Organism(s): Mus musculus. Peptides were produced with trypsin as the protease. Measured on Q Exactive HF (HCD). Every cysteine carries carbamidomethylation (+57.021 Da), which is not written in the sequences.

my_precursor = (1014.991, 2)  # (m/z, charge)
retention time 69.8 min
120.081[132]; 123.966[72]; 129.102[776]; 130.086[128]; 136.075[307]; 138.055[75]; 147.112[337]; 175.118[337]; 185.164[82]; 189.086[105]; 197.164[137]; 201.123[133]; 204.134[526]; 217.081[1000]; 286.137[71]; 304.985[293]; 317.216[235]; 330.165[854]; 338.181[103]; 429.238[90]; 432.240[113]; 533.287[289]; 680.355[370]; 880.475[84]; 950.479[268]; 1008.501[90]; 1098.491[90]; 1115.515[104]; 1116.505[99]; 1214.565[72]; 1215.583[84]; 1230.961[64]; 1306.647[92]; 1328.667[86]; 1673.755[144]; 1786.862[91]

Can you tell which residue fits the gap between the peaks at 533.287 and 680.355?
Between the peaks lies a gap of 147.068, matching phenylalanine (F), for which the residue mass is 147.068.

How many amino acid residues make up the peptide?
18 residues long.

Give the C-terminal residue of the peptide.
That is lysine (K).

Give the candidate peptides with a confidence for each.
SELVTESQM[Oxidation]QSIFTDIGK
Probability correct: 99%

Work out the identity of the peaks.
120.081 imm. F | 129.102 y1-H2O | 130.086 y1-NH3 | 147.112 y1 | 189.086 a2 | 201.123 internal VT | 204.134 y2 | 217.081 b2 | 286.137 internal DIG | 317.216 y3 | 330.165 b3 | 429.238 b4 | 432.240 y4 | 533.287 y5 | 680.355 y6 | 880.475 y8

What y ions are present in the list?
y1, y2, y3, y4, y5, y6 and y8.

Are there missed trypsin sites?
No missed sites.

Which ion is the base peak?
For m/z 217.081, the assignment is b2: the first 2 residues (SE), charge 1+.